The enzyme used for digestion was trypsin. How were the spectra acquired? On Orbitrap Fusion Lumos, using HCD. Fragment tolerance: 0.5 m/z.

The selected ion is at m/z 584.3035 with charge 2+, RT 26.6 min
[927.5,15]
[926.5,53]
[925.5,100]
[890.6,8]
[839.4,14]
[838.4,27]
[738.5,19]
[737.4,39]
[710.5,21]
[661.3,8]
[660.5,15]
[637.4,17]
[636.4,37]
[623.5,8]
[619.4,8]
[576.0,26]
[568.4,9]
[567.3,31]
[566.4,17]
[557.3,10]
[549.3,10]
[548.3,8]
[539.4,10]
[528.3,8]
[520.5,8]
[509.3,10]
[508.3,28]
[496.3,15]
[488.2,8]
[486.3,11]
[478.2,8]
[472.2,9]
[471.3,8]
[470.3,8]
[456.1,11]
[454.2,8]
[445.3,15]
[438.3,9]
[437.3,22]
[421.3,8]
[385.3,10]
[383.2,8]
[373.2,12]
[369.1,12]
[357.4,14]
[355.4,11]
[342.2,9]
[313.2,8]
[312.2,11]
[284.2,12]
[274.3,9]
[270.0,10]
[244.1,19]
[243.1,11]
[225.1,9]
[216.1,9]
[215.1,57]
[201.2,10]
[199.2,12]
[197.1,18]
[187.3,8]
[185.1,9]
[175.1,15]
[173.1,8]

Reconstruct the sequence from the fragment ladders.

The precursor is at m/z 584.3035, its charge is 2+, and its neutral mass is 1166.592 Da.

The y series is read from the C-terminus and starts from water plus a proton (19.018):
y1 175.1: +156.1 = R
y2 274.3: +99.2 = V
y3 437.3: +163.0 = Y
y4 508.3: +71.0 = A
y5 636.4: +128.1 = K/Q
y6 737.4: +101.0 = T
y7 838.4: +101.0 = T
y8 925.5: +87.1 = S
Remaining mass between the last y ion and MH+: 242.1 = a gap that fits E + L/I, or K/Q + N (order open)

Sequence with mass gaps: <gap 242.1>STT(K/Q)AYVR.

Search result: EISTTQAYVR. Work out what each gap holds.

EI accounts for the 242.1 gap (calc. 242.127).
Peptide mass: 1166.593 Da (calculated).

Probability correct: 99%
Peak identities:
y_8+	925.5
a_2+	215.1
y_8+ isotope	926.5
y_6+	737.4
y_5+	636.4
y_4+	508.3
y_7+	838.4
y_3+	437.3
y_6+ isotope	738.5
y_5+ isotope	637.4
y_1+	175.1
y_7+ isotope	839.4
b_2+	243.1
b_3-H2O+	312.2
y_4+ isotope	509.3
y_2+	274.3
b_2-H2O+	225.1
y_3+ isotope	438.3
y_5-NH3+	619.4
y_8-H2O++	454.2